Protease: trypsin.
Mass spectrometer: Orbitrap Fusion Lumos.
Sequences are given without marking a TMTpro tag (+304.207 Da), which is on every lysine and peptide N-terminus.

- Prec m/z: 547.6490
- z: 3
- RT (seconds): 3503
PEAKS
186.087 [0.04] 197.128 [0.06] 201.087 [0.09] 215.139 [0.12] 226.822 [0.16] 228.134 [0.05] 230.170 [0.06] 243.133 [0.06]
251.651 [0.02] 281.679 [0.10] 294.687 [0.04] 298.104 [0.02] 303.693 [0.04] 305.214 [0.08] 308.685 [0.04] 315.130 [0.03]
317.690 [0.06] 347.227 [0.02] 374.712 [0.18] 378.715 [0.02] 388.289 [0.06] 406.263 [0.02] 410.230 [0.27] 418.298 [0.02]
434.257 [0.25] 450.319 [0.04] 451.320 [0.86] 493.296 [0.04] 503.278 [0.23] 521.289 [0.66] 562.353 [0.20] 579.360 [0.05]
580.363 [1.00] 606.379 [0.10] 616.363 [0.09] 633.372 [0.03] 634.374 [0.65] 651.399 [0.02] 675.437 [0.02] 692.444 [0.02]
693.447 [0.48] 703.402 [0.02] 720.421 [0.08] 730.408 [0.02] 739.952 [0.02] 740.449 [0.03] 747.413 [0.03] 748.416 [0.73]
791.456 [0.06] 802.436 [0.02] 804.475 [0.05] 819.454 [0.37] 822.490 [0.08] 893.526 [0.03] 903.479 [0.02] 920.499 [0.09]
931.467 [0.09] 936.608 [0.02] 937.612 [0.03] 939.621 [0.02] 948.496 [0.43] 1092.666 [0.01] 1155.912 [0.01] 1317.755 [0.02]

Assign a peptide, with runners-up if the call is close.
ESLNAELEK - 99%

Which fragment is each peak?
y1 (451.32) | y2 (580.36) | y3 (693.45) | y3++ (347.23) | y4 (822.49) | y5 (893.53) | b1 (434.26) | b2 (521.29) | b3 (634.37) | b4 (748.42) | b5 (819.45) | b6 (948.50) | y2-H2O (562.35) | y2-H2O++ (281.68) | y3-H2O (675.44) | y4-H2O (804.48) | b2-H2O (503.28) | b3-H2O (616.36) | b4-H2O (730.41) | b6-NH3 (931.47) | a1 (406.26) | a2 (493.30) | a3 (606.38) | a4 (720.42) | a5 (791.46) | a6 (920.50) | internal-NA (186.09) | internal-AE (201.09) | internal-EL-CO (215.14) | internal-LN (228.13) | internal-EL (243.13) | internal-NAE (315.13) | whole tag (305.21)

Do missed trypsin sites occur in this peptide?
Zero.

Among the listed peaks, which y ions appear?
y1, y2, y3, y4 and y5.

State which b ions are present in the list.
b1, b2, b3, b4, b5 and b6.